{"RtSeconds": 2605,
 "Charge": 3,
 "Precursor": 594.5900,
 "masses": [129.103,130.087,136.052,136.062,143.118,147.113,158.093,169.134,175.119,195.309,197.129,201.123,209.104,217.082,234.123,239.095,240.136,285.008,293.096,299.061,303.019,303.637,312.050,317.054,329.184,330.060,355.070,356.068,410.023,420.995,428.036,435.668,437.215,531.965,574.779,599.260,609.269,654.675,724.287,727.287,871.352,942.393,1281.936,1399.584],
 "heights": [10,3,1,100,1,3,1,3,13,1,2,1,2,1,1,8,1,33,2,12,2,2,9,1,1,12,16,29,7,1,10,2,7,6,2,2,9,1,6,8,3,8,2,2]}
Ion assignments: y1 +R = 175.119 | y3 +FD = 437.215 | y5 +GD = 609.269 | y6 +D = 724.287 | y7 +F = 871.352 | y8 +A = 942.393 | b2 +AH = 209.104 | b7 = 727.287 | y1-NH3 = 158.093
Likeliest peptide: AHQADM[Oxidation]GIAFDGDFDR
Probability: 0.99
Elemental formula: C75H108N22O27S
Precursor error: +0.4 ppm
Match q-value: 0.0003
Precursor neutral mass: 1780.748 Da
Order taken from the database: A1-H2, Q3-G7, G12-D13, F14-D15

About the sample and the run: Enzyme: trypsin.